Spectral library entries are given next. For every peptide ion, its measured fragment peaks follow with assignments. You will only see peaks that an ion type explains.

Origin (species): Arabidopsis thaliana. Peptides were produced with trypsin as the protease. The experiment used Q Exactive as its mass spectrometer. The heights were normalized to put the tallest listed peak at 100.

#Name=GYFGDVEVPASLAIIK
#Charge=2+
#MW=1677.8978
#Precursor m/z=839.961
ProductMz | int % | assignment
---: | ---: | ---:
120.08 | 91 | F immonium
129.10 | 14 | y1-H2O
130.09 | 7 | y1-NH3
136.08 | 33 | Y immonium
147.11 | 14 | y1
169.10 | 6 | int. PA
193.10 | 31 | a2
201.12 | 7 | int. SL
205.10 | 7 | int. FG
221.09 | 21 | b2
229.12 | 9 | int. VE
256.13 | 6 | int. PAS
260.20 | 8 | y2
320.12 | 42 | int. FGD
368.16 | 14 | b3
369.21 | 9 | int. PASL
373.28 | 8 | y3
419.19 | 6 | int. FGDV
440.25 | 32 | int. PASLA
444.33 | 11 | y4
483.19 | 6 | int. YFGD
522.20 | 9 | b5-H2O
540.21 | 8 | b5
553.34 | 32 | int. PASLAI
639.28 | 7 | b6
644.44 | 6 | y6
812.53 | 100 | y8
911.60 | 28 | y9
1040.65 | 41 | y10
1139.71 | 14 | y11
1254.73 | 6 | y12
1311.76 | 14 | y13
How sure: 99%

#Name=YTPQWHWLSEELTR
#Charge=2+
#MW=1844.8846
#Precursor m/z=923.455
ProductMz | int % | assignment
---: | ---: | ---:
136.08 | 17 | Y immonium
175.12 | 15 | y1
237.12 | 11 | a2
389.25 | 9 | y3
412.20 | 19 | int. PQW
518.29 | 10 | y4
585.80 | 10 | y9++
678.85 | 10 | y10++
734.36 | 35 | y6
791.40 | 100 | y12++
841.91 | 9 | y13++
847.46 | 46 | y7
914.45 | 16 | precursor-H2O++
1033.54 | 75 | y8
1170.59 | 68 | y9
1356.68 | 39 | y10
1581.80 | 20 | y12
How sure: 99%

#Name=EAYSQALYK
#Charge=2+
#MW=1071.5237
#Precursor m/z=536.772
ProductMz | int % | assignment
---: | ---: | ---:
129.10 | 16 | y1-H2O
130.09 | 12 | y1-NH3
136.08 | 100 | Y immonium
147.11 | 16 | y1
173.09 | 16 | a2
183.08 | 7 | b2-H2O
201.09 | 5 | b2
216.10 | 4 | int. SQ
223.11 | 5 | int. YS-CO
251.11 | 3 | int. YS
287.14 | 6 | int. SQA
310.18 | 25 | y2
400.22 | 4 | int. SQAL
423.26 | 5 | y3
494.30 | 15 | y4
709.39 | 36 | y6
872.46 | 15 | y7
How sure: 99%